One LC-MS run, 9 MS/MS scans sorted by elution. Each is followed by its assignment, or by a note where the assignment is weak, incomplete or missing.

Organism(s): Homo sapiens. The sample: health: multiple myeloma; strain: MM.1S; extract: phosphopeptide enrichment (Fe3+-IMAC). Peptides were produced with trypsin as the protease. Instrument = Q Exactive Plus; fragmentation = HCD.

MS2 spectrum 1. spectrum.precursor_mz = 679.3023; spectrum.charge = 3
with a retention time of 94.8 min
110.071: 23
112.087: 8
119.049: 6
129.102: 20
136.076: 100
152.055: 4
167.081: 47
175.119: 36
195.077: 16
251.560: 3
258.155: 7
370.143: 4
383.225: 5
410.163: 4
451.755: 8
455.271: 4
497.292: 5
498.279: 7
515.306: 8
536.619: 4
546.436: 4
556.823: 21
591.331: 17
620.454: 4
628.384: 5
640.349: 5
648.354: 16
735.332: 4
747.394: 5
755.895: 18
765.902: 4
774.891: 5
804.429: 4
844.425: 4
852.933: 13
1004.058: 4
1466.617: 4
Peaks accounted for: Imm-H at 110.07, Imm-R-17 at 112.09, Imm-Y at 136.08, y1 at 175.12, y4^2+ at 258.16, y6^2+ at 383.23, y7^2+ at 451.76, y4-18 at 497.29, y4-17 at 498.28, y4 at 515.31, y9^2+ at 556.82, y10-98^2+ at 591.33, y5 at 628.38, y11-98^2+ at 648.35, y13-98^2+ at 755.90, y14-98^2+ at 804.43
Suggested sequence: YS[+79.9663]PSQNS[+79.9663]PIHHIPSRR [90%]; or Y[+79.9663]SPSQNS[+79.9663]PIHHIPSRR [5%]
Positional isomers that this scan does not fully resolve.
Modifications: phosphorylation on S2 and phosphorylation on S7 | Chemical formula: C81H128N28O30P2 | Monoisotopic mass: 2034.8826 Da | Precursor error: +1.2 ppm | Explained intensity: 63% | Species: Homo sapiens | Order taken from the database: Y1-S7, P8-I9, P13-R15

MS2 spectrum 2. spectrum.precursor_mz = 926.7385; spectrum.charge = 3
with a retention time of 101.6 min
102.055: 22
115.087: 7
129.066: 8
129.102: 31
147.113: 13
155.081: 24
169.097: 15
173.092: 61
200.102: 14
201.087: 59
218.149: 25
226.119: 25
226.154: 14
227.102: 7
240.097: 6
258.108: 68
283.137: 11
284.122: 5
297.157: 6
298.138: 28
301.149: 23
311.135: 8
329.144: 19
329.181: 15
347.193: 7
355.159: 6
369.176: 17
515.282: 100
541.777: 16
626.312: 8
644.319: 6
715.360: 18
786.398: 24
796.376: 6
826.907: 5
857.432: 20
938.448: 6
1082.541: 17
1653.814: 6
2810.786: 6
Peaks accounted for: Imm-E at 102.06, int. GA at 129.07, y1-18 at 129.10, y1 at 147.11, int. PA at 169.10, a2 at 173.09, int. QA at 200.10, b2 at 201.09, y2 at 218.15, int. PQ at 226.12, int. PK at 226.15, int. EP at 227.10, b3-18 at 240.10, b3 at 258.11, int. PQA at 297.16, int. AEP at 298.14, a4 at 301.15, b4-18 at 311.14, b4 at 329.14, y3-18 at 329.18, y3 at 347.19, int. EPQ at 355.16, int. AAEP at 369.18, y5 at 515.28, y11^2+ at 541.78, y6-18 at 626.31, y6 at 644.32, y7 at 715.36, y8 at 786.40, y16^2+ at 826.91, y9 at 857.43, y11 at 1082.54
Suggested sequence: AEGAATEEEGT[+79.9663]PKESEPQAAAEPAEAK [75%]; or AEGAAT[+79.9663]EEEGTPKESEPQAAAEPAEAK [20%]
Positional isomers that this scan does not fully resolve.
Species: Homo sapiens

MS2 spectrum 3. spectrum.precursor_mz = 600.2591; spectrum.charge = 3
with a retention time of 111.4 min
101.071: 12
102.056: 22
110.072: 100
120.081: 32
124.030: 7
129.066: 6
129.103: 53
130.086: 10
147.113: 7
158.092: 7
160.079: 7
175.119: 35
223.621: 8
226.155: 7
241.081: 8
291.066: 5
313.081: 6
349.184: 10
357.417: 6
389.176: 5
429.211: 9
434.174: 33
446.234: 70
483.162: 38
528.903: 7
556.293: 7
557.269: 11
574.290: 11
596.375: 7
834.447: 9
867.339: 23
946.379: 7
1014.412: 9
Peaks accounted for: Imm-Q at 101.07, Imm-E at 102.06, Imm-H at 110.07, Imm-F at 120.08, y1-17 at 158.09, y1 at 175.12, y4^2+ at 223.62, y3 at 349.18, y4-17 at 429.21, b7-98^2+ at 434.17, y4 at 446.23, b7^2+ at 483.16, y5-17 at 557.27, y5 at 574.29, y7 at 834.45, b7-98 at 867.34, b8-98 at 1014.41
Suggested sequence: HS[+79.9663]MREEDFIQPSSR [90%]
Modifications: phosphorylation on S2 | Chemical formula: C71H112N23O28PS | Monoisotopic mass: 1797.7505 Da | Precursor error: +2.7 ppm | Explained intensity: 74% | Species: Homo sapiens | Order taken from the database: H1-D7, F8-I9

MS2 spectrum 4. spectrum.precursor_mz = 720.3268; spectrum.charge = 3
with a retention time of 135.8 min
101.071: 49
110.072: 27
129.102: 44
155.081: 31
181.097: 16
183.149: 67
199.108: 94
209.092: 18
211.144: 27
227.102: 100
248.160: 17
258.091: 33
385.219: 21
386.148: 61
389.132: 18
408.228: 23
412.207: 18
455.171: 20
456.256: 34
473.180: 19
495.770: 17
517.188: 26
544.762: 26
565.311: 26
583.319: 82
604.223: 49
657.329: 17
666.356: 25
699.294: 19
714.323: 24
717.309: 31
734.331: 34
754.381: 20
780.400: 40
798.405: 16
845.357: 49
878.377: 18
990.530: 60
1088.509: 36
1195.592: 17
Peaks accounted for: Imm-Q at 101.07, Imm-H at 110.07, y1-18 at 129.10, int. PT-18 at 181.10, int. PI-28 at 183.15, int. PT at 199.11, int. PE-18 at 209.09, int. PI at 211.14, int. PE at 227.10, y2 at 248.16, int. PC[+57.0215] at 258.09, y3 at 385.22, int. PC[+57.0215]Q at 386.15, b3 at 389.13, int. PC[+57.0215]QS at 473.18, y9-98^2+ at 495.77, b4 at 517.19, y9^2+ at 544.76, y5-18 at 565.31, y5 at 583.32, b5 at 604.22, y6-98 at 666.36, b6-18 at 699.29, p-18^3+ at 714.32, b6 at 717.31, y7-98 at 780.40, b7 at 845.36, y7 at 878.38, y9-98 at 990.53, y9 at 1088.51
Suggested sequence: MPC[+57.0215]QSLQPEPINT[+79.9663]PTHTK [95%]
Modifications: carbamidomethylation on C3 and phosphorylation on T13 | Chemical formula: C88H144N25O32PS2 | Monoisotopic mass: 2157.9588 Da | Precursor error: -0.1 ppm | Explained intensity: 83% | Species: Homo sapiens | Order taken from the database: M1-C3, P8-E9, P10-I11, N12-T13, P14-T15, T17-K18

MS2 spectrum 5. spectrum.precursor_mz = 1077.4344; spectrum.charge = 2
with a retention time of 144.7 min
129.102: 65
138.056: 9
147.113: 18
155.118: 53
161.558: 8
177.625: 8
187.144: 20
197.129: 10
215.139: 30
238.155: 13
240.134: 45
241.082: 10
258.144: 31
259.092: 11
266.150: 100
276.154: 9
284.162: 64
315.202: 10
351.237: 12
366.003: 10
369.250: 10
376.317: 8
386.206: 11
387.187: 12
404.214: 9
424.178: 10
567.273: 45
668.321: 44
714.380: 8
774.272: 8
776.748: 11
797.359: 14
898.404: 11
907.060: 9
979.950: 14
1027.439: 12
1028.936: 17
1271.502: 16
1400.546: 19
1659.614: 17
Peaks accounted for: y1-18 at 129.10, y1 at 147.11, a2 at 187.14, b2-18 at 197.13, b2 at 215.14, int. EE-18 at 241.08, y2-18 at 258.14, int. EE at 259.09, y2 at 276.15, b3-98 at 284.16, y3-18 at 386.21, y3-17 at 387.19, y3 at 404.21, y4 at 567.27, y5 at 668.32, y6 at 797.36, y7 at 898.40, y8 at 1027.44, y10 at 1271.50, y11 at 1400.55, y14 at 1659.61
Suggested sequence: LTS[+79.9663]IGSDEDEETETYQEK [85%]; or LTSIGS[+79.9663]DEDEETETYQEK [10%]; or LT[+79.9663]SIGSDEDEETETYQEK [5%]
Positional isomers that this scan does not fully resolve.
Modifications: phosphorylation on S3 | Chemical formula: C85H133N20O43P | Monoisotopic mass: 2152.8573 Da | Precursor error: -1.4 ppm | Explained intensity: 57% | Species: Homo sapiens | Order taken from the database: L1-T2, S3-I4, G5-D7, D9-E10

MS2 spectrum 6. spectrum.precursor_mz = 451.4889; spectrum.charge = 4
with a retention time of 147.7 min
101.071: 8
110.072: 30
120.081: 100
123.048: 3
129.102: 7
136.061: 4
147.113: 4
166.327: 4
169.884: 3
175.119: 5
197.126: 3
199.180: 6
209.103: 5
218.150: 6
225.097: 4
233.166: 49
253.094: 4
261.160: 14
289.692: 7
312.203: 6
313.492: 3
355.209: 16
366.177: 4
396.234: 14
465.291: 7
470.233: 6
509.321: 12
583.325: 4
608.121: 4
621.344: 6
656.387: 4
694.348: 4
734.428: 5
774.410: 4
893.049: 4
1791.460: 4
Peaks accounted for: Imm-Q at 101.07, Imm-H at 110.07, Imm-F at 120.08, y1-18 at 129.10, y1 at 147.11, int. HA at 209.10, y2 at 218.15, int. DH-28 at 225.10, a2 at 233.17, int. DH at 253.09, b2 at 261.16, y3 at 355.21, int. IDH at 366.18, y4 at 470.23, y5 at 583.33, y6-17 at 694.35
Suggested sequence: LFIIRGS[+79.9663]PQQIDHAK [90%]
Modifications: phosphorylation on S7 | Chemical formula: C78H128N23O24P | Monoisotopic mass: 1801.9240 Da | Precursor error: +1.4 ppm | Explained intensity: 71% | Species: Homo sapiens | Order taken from the database: L1-F2, I3-Q10

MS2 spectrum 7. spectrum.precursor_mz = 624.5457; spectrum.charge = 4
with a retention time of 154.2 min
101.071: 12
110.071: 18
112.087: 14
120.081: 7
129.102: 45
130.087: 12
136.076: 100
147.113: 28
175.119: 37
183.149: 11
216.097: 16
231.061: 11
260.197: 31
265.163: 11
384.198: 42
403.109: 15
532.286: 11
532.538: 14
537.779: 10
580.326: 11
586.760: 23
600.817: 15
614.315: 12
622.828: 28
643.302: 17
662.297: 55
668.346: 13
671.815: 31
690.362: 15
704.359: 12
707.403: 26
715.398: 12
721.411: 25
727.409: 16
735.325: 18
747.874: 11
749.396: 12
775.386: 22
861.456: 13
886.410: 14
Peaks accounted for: Imm-Q at 101.07, Imm-R-17 at 112.09, y1-18 at 129.10, y1-17 at 130.09, Imm-Y at 136.08, y1 at 147.11, int. SQ at 216.10, int. DD at 231.06, y2 at 260.20, b4-98 at 384.20, int. GDDD at 403.11, b11-98^2+ at 537.78, b11^2+ at 586.76, b13-98^2+ at 622.83, b12^2+ at 643.30, y6 at 662.30, b13^2+ at 671.82, b14-98^2+ at 704.36, b6 at 735.33, b15-98^2+ at 747.87, y7 at 775.39, y8-17 at 886.41
Suggested sequence: RGTS[+79.9663]PRPPEGGLGYSQLGDDDLK [85%]; or RGT[+79.9663]SPRPPEGGLGYSQLGDDDLK [10%]
Positional isomers that this scan does not fully resolve.
Modifications: phosphorylation on S4 | Chemical formula: C102H164N31O40P | Monoisotopic mass: 2494.1489 Da | Precursor error: +1.9 ppm | Explained intensity: 67% | Order taken from the database: R1-R6, P7-G11, Y14-Q16, G18-D21

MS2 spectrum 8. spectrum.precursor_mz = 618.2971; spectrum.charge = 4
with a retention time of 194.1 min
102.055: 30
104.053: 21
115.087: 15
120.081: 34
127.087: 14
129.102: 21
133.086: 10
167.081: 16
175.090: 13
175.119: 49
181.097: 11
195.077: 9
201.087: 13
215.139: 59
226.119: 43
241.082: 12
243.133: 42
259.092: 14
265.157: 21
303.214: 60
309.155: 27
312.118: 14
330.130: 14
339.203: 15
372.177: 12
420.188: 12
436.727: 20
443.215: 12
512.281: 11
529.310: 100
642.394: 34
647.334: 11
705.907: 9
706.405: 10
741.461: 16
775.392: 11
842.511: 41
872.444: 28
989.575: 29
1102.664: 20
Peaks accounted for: Imm-E at 102.06, Imm-M at 104.05, Imm-F at 120.08, y1 at 175.12, int. EA at 201.09, a2 at 215.14, int. PQ at 226.12, int. EE-18 at 241.08, b2 at 243.13, int. EE at 259.09, y4^2+ at 265.16, y2 at 303.21, int. EEA-18 at 312.12, int. EEA at 330.13, int. PQL at 339.20, b3 at 372.18, b4 at 443.22, y4-17 at 512.28, y4 at 529.31, y5 at 642.39, y12-98^2+ at 705.91, y12-98^2+ isotope at 706.41, y6 at 741.46, y7 at 842.51, y8 at 989.58, y9 at 1102.66
Suggested sequence: IEEAMDGSET[+79.9663]PQLFTVLPEKR [95%]
Modifications: phosphorylation on T10 | Chemical formula: C104H169N26O39PS | Monoisotopic mass: 2469.1499 Da | Precursor error: +3.8 ppm | Explained intensity: 77% | Species: Homo sapiens | Order taken from the database: I1-E2, M5-Q12, P18-E19

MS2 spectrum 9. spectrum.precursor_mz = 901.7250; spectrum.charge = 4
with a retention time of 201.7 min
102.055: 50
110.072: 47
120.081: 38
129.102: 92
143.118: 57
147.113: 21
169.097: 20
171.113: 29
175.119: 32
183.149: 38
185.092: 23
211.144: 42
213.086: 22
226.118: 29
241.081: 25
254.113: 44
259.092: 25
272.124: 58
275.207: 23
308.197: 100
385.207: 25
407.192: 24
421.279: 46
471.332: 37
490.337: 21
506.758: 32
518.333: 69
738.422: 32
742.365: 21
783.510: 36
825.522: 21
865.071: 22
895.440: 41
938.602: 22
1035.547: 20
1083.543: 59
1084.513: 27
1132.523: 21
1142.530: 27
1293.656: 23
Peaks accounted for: Imm-E at 102.06, y1-18 at 129.10, y1 at 147.11, b3-18 at 272.12, y2 at 275.21, int. LPP at 308.20, b4-18 at 385.21, int. LPPL at 421.28, y4 at 471.33, int. PPLPL at 518.33, y7 at 783.51, y24^3+ at 895.44, y28^3+ at 1035.55, y20-98^2+ at 1083.54, y20^2+ at 1132.52, y24-98^2+ at 1293.66
Suggested sequence: TSTLPPLPLPPLLPGDDDMDS[+79.9663]PKETLPSKPVKK [50%]; or TSTLPPLPLPPLLPGDDDMDSPKET[+79.9663]LPSKPVKK [5%]
Positional isomers that this scan does not fully resolve.